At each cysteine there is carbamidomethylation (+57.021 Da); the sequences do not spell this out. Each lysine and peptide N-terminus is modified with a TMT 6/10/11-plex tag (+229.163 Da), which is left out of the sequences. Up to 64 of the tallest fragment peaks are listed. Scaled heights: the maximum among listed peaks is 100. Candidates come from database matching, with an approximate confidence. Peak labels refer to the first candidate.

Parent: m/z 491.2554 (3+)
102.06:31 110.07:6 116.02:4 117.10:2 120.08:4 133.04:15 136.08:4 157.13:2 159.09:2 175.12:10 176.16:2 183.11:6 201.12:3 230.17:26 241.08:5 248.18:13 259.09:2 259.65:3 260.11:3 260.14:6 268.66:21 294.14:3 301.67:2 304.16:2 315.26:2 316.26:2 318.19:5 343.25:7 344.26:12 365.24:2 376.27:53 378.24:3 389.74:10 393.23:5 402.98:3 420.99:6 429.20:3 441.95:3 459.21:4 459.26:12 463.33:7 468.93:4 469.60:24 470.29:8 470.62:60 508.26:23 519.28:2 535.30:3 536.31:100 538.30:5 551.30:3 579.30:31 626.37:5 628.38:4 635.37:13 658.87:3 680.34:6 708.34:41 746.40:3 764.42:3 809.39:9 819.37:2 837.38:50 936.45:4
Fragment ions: {"536.31": "y2", "376.27": "y1", "837.38": "b5", "708.34": "b4", "102.06": "Imm-E", "579.30": "b3", "230.17": "tag ion", "508.26": "b2", "268.66": "y2++", "133.04": "Imm-C(cam)", "635.37": "y3", "809.39": "a5", "680.34": "a4", "260.14": "y2-NH3++", "318.19": "y3++", "241.08": "internal-EE-H2O", "393.23": "b1", "136.08": "Imm-Y", "936.45": "b6", "551.30": "a3", "260.11": "internal-VC", "764.42": "y4", "429.20": "internal-AEEV", "746.40": "y4-H2O", "819.37": "b5-H2O", "259.09": "internal-EE", "519.28": "y2-NH3", "365.24": "a1"}
Top hit: YDAEEVCK [near certain]
Mods: only the fixed ones; Elemental formula: C58[13C]8H104N12[15N]2O21S; Theoretical neutral mass: 1470.7430 Da; Matched intensity: 65%; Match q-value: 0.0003; Protein: Formate dehydrogenase-N subunit alpha (fdnG, A0ABX6NIA5); Stretches of unproven order: none

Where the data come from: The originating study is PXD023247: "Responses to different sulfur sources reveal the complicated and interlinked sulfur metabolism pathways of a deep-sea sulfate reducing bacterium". Origin (species): Oceanidesulfovibrio marinus. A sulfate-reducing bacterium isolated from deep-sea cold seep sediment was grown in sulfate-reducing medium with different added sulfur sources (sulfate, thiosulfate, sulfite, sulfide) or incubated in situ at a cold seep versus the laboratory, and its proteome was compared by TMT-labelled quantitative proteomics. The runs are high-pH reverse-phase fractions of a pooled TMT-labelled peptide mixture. Sample conditions: run type: fraction series; strain: CS1; material: cells. Protease for the digest: trypsin. Fragmentation: HCD; instrument: Q Exactive Plus.